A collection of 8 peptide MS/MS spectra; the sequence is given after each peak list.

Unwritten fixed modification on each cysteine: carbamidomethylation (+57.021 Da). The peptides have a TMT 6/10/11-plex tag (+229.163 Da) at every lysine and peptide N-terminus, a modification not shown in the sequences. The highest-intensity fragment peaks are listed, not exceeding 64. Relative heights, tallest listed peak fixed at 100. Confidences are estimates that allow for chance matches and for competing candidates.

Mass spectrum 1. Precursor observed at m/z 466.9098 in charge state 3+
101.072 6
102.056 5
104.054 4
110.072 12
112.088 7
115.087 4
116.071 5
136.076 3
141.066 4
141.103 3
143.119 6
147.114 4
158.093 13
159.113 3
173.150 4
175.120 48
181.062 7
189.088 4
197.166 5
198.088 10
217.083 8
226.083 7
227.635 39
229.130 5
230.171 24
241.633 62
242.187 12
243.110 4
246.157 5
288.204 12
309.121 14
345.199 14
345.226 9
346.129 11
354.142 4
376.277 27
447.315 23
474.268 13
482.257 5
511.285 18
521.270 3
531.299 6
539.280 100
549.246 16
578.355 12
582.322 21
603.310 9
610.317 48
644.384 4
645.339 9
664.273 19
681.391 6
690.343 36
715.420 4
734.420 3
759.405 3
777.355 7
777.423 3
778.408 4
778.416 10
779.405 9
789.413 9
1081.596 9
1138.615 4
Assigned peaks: 175.120 is y1+, 246.157 is y2+, 345.226 is y3+, 474.268 is y4+, 603.310 is y5+, 690.343 is y6+, 789.413 is y7+, 345.199 is b1+, 482.257 is b2+, 241.633 is b2++, 539.280 is b3+, 610.317 is b4+, 158.093 is y1-NH3+, 229.130 is y2-NH3+, 521.270 is b3-H2O+, 778.408 is b6-H2O+, 511.285 is a3+, 582.322 is a4+, 189.088 is internal SE-CO, 217.083 is internal SE, 346.129 is internal SEE, 102.056 is immonium E, 110.072 is immonium H, 112.088 is immonium R-NH3, 230.171 is cleaved tag
Top hit: DHGAVSEEVAR
Probability correct: 0.99
Close rivals: none found
Mods: only the fixed ones
Error: -1.9 ppm
Explained intensity: 60%
Neutral mass: 1397.708 Da
Order not fixed by the main ion series: none

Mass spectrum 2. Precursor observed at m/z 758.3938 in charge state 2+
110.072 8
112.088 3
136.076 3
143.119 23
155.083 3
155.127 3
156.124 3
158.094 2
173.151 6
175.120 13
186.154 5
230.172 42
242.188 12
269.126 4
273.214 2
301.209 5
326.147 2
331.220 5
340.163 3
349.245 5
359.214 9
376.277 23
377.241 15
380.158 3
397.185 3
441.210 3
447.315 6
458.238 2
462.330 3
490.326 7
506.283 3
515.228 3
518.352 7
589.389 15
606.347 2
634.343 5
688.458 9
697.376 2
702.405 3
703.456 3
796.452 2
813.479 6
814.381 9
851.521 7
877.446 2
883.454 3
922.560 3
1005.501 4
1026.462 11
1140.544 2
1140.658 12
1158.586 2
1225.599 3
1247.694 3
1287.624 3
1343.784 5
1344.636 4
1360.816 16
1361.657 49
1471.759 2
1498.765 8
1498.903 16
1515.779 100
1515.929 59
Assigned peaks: 175.120 is y1+, 458.238 is y4+, 814.381 is y8+, 1026.462 is y10+, 377.241 is b1+, 490.326 is b2+, 702.405 is b4+, 158.094 is y1-NH3+, 441.210 is y4-NH3+, 349.245 is a1+, 462.330 is a2+, 1515.779 is prec+, 112.088 is immonium R-NH3, 230.172 is cleaved tag
Top hit: FIPDANGNPGER
Probability correct: 0.90
Close rivals: none found
Mods: only the fixed ones
Error: +3.3 ppm
Explained intensity: 36%
Neutral mass: 1514.773 Da
Order not fixed by the main ion series: P3-D4, A5-N8, P9-E11

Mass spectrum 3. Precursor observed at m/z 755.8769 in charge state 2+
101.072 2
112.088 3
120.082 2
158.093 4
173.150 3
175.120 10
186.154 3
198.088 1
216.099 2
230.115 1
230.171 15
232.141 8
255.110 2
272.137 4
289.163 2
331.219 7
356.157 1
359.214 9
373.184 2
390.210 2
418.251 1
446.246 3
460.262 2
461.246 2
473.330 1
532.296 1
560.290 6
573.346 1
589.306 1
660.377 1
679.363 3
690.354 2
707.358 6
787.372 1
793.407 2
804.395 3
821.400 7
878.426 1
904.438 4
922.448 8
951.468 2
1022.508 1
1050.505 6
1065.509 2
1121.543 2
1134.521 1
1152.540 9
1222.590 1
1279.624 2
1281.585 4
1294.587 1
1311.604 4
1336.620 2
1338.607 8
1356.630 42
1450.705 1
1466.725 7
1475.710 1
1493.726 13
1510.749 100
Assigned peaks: 175.120 is y1+, 232.141 is y2+, 331.219 is b1+, 460.262 is b2+, 573.346 is b3+, 660.377 is b4+, 1279.624 is b11+, 158.093 is y1-NH3+, 1510.749 is prec+, 112.088 is immonium R-NH3, 230.171 is cleaved tag
Top hit: TELSTTGGTSDGR
Probability correct: 0.90
Close rivals: none found
Mods: only the fixed ones
Error: -5.4 ppm
Explained intensity: 44%
Neutral mass: 1509.739 Da
Order not fixed by the main ion series: T5-D11

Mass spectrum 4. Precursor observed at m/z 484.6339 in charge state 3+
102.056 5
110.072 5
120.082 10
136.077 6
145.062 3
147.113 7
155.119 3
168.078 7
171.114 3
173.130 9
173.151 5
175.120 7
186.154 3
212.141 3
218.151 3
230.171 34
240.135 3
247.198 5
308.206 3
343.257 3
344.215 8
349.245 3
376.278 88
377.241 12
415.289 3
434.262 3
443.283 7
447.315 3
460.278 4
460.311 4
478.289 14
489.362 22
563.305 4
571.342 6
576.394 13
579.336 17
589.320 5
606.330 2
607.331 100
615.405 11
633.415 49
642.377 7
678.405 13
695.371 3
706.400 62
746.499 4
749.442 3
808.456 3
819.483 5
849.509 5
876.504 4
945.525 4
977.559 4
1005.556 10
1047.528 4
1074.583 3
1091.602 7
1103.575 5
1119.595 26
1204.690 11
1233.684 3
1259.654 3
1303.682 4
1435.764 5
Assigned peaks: 376.278 is y1+, 489.362 is y2+, 576.394 is y3+, 633.415 is y4+, 746.499 is y5+, 377.241 is b1+, 478.289 is b2+, 607.331 is b3+, 706.400 is b4+, 819.483 is b5+, 876.504 is b6+, 615.405 is y4-H2O+, 308.206 is y4-H2O++, 460.278 is b2-H2O+, 589.320 is b3-H2O+, 945.525 is b7-H2O+, 349.245 is a1+, 579.336 is a3+, 678.405 is a4+, 145.062 is internal GS, 171.114 is internal IG, 102.056 is immonium E, 120.082 is immonium F, 230.171 is cleaved tag
Top hit: FTEVIGSIK
Probability correct: 0.99
Close rivals: none found
Mods: only the fixed ones
Error: -0.2 ppm
Explained intensity: 69%
Neutral mass: 1450.880 Da
Order not fixed by the main ion series: none

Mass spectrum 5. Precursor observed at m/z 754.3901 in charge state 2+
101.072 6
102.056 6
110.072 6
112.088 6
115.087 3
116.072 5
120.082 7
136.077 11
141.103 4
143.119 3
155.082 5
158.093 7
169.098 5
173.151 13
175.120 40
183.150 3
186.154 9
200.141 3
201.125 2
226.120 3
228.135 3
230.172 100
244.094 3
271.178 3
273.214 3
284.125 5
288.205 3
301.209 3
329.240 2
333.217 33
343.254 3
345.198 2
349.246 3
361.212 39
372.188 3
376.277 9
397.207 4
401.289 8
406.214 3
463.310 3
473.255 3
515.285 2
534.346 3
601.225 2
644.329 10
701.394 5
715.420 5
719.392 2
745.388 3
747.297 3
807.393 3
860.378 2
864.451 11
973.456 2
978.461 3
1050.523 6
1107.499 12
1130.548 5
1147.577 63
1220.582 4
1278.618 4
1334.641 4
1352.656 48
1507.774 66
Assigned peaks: 175.120 is y1+, 288.205 is y2+, 401.289 is y3+, 701.394 is y6+, 864.451 is y7+, 1050.523 is y9+, 1147.577 is y10+, 361.212 is b1+, 515.285 is b3+, 644.329 is b4+, 807.393 is b5+, 978.461 is b7+, 1107.499 is b8+, 1220.582 is b9+, 158.093 is y1-NH3+, 271.178 is y2-NH3+, 1130.548 is y10-NH3+, 333.217 is a1+, 745.388 is prec-H2O++, 1507.774 is prec+, 155.082 is internal PG, 244.094 is internal NE, 284.125 is internal PGE, 102.056 is immonium E, 112.088 is immonium R-NH3, 136.077 is immonium Y, 230.172 is cleaved tag
Top hit: MPGEYGNELLR
Probability correct: 0.99
Close rivals: none found
Mods: only the fixed ones
Error: -3.1 ppm
Explained intensity: 71%
Neutral mass: 1506.766 Da
Order not fixed by the main ion series: G6-N7

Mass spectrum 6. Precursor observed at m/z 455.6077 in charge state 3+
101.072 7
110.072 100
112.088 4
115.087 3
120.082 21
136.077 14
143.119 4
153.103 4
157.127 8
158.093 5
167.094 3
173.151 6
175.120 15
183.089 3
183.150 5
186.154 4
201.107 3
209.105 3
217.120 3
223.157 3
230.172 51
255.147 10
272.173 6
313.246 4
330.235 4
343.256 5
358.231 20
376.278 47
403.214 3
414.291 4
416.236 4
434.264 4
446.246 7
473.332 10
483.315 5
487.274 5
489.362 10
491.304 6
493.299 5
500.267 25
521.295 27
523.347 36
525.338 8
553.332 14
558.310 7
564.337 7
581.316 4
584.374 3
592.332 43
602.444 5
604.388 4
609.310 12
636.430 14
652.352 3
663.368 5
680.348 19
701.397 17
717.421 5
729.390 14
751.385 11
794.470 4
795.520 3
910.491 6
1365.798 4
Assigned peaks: 376.278 is y1+, 523.347 is y2+, 636.430 is y3+, 358.231 is b1+, 521.295 is b2+, 592.332 is b3+, 729.390 is b4+, 330.235 is a1+, 493.299 is a2+, 564.337 is a3+, 701.397 is a4+, 209.105 is internal AH, 101.072 is immonium Q, 110.072 is immonium H, 120.082 is immonium F, 136.077 is immonium Y, 230.172 is cleaved tag
Top hit: QYAHLFK
Probability correct: 0.99
Close rivals: none found
Mods: only the fixed ones
Error: -0.4 ppm
Explained intensity: 59%
Neutral mass: 1363.801 Da
Order not fixed by the main ion series: none

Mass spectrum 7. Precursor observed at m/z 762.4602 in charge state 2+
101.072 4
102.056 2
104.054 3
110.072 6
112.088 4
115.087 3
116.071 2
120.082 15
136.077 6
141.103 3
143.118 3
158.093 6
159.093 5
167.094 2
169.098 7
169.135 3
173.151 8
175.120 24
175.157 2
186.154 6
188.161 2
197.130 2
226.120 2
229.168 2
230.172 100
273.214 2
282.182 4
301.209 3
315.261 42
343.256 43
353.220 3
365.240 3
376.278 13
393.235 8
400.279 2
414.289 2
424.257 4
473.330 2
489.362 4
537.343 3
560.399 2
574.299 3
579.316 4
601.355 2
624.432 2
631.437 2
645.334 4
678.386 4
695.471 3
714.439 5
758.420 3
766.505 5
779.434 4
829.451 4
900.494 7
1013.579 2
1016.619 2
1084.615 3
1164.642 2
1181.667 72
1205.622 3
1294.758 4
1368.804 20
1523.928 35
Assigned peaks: 175.120 is y1+, 574.299 is y6+, 645.334 is y7+, 758.420 is y8+, 829.451 is y9+, 900.494 is y10+, 1013.579 is y11+, 1084.615 is y12+, 1181.667 is y13+, 343.256 is b1+, 624.432 is b4+, 695.471 is b5+, 766.505 is b6+, 158.093 is y1-NH3+, 1164.642 is y13-NH3+, 315.261 is a1+, 141.103 is internal PA-CO, 169.098 is internal PA, 282.182 is internal PAL, 353.220 is internal PALA, 424.257 is internal PALAA, 537.343 is internal PALAAL, 112.088 is immonium R-NH3, 230.172 is cleaved tag
Top hit: IPALAALAGGIGDR
Probability correct: 0.99
Close rivals: none found
Mods: only the fixed ones
Error: +1.6 ppm
Explained intensity: 63%
Neutral mass: 1522.906 Da
Order not fixed by the main ion series: G9-D13

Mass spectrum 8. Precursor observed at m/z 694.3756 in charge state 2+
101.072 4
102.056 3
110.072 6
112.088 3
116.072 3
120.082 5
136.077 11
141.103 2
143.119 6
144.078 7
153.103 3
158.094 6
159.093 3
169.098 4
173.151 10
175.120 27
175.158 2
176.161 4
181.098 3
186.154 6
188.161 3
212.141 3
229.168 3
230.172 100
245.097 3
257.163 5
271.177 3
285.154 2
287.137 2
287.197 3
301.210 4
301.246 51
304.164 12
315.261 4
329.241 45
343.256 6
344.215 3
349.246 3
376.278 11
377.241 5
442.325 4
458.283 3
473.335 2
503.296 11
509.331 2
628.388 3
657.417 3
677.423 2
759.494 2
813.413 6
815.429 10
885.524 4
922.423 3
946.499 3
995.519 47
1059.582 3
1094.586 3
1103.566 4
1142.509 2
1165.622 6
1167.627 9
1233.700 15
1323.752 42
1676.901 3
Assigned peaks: 175.120 is y1+, 304.164 is y2+, 815.429 is y7+, 329.241 is b1+, 158.094 is y1-NH3+, 287.137 is y2-NH3+, 995.519 is y9-CH4SO+, 509.331 is b3-CH4SO+, 677.423 is b5-CH4SO+, 301.246 is a1+, 102.056 is immonium E, 112.088 is immonium R-NH3, 230.172 is cleaved tag
Top hit: VPM[+15.9949]PALTEER
Probability correct: 0.90
Close rivals: none found
Mods: oxidation on M3
Error: -1.0 ppm
Explained intensity: 53%
Neutral mass: 1386.737 Da
Order not fixed by the main ion series: P2-M3, P4-E8

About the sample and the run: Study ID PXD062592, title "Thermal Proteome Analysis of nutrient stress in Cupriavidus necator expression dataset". Organism of origin: Cupriavidus necator H16. Proteins were digested with trypsin. Data acquired on Q Exactive. Fragment peaks have been charge-reduced to 1+ wherever their charge could be determined.